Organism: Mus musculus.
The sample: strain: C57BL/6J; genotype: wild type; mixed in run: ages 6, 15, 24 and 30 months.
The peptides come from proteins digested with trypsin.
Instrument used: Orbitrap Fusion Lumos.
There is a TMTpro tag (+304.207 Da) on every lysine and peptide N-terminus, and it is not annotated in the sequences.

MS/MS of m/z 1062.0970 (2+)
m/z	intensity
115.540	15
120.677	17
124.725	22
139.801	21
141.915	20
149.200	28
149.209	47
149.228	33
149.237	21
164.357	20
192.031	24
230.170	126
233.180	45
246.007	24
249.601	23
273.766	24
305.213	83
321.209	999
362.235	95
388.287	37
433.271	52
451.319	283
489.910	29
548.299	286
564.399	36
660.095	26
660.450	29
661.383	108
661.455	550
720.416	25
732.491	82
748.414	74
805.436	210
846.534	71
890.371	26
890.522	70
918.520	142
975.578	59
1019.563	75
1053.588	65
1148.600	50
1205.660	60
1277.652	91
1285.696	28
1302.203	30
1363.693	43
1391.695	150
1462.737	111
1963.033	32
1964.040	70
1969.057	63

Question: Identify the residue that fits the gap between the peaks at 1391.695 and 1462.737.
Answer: The observed gap, 71.042, agrees with the residue mass of alanine (A), 71.037.

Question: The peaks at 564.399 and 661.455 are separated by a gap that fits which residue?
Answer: Gap: 97.056 | Match: proline (P) | Residue mass: 97.053

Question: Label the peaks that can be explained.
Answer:
451.319	y1
564.399	y2
661.455	y3
732.491	y4
846.534	y5
975.578	y6
1205.660	y8
362.235	b1
433.271	b2
548.299	b3
661.383	b4
748.414	b5
805.436	b6
918.520	b7
1019.563	b8
1148.600	b9
1277.652	b10
1391.695	b11
1462.737	b12
720.416	a5
890.522	a7
1363.693	a11
1053.588	parent-NH3(2+)
305.213	intact tag

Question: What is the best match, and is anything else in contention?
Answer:
  GADLSGITEENAPLK	99%

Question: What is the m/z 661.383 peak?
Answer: The m/z 661.383 peak is b4, meaning the first 4 residues (GADL), charge 1+.